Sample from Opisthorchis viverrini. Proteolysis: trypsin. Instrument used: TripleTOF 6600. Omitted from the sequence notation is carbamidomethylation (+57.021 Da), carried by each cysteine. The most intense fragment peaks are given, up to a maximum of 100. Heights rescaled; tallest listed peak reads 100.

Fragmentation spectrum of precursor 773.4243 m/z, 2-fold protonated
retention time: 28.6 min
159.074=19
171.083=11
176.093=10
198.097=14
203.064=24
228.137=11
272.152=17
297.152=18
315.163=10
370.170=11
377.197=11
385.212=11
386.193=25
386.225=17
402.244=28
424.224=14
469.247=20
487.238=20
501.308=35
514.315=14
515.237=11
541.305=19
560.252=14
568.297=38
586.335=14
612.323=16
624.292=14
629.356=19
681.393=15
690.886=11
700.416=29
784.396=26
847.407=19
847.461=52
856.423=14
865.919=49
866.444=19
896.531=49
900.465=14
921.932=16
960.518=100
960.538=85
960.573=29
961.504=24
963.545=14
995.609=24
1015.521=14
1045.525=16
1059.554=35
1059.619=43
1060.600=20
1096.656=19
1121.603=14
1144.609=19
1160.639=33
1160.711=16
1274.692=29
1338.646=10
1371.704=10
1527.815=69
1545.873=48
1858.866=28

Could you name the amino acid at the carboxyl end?
Arginine (R)

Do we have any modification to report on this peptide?
Yes, the peptide bears oxidation on M8.

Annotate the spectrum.
159.074 is b2, 297.152 is NTV-H2O internal, 315.163 is NTV internal, 385.212 is y3-NH3, 402.244 is y3, 424.224 is y7 2+, 469.247 is b5-H2O, 501.308 is y4, 681.393 is b7-H2O, 700.416 is y6, 847.461 is y7, 896.531 is y8-CH4SO, 900.465 is b9-NH3, 960.538 is y8, 1045.525 is b10, 1059.619 is y9, 1144.609 is b11, 1160.639 is y10, 1274.692 is y11, 1371.704 is b13

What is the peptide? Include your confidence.
TGLNTVLM[+15.9949]AQVNLR
Confidence in the match: confident, 99%

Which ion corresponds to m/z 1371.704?
The peak at m/z 1371.704 is b13: the first 13 residues (TGLNTVLMAQVNL), charge 1+.